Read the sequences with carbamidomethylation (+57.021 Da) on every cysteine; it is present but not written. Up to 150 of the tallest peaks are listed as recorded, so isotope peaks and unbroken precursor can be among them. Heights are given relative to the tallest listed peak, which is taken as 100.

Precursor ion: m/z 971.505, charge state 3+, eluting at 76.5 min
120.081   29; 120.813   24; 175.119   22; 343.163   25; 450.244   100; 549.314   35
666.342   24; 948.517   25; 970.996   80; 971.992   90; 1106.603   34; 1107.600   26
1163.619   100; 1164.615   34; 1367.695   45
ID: IDNVQLNTVLSNSFGFGGTNATLVFQR
Reliability: 0.90
Mods: none | Chemical formula: C129H202N36O41 | Backbone bonds with an ion: 8 of 26 | Protein match: 3-oxoacyl-[acyl-carrier-protein] synthase 1 (fabB, Q57A94) | Position in protein: 378-404
Peak labels:
120.081 F immonium
175.119 y_1+
343.163 b_3+
450.244 y_3+
549.314 y_4+
666.342 b_6-NH3+
948.517 y_8+
1106.603 y_10+
1107.600 y_10+ 13C
1163.619 y_11+
1164.615 y_11+ 13C
1367.695 y_13+

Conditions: Origin (species): Brucella abortus. The sample: strain: 104-M; material: cells. The protease here was trypsin. Mass spectrometer: Q Exactive.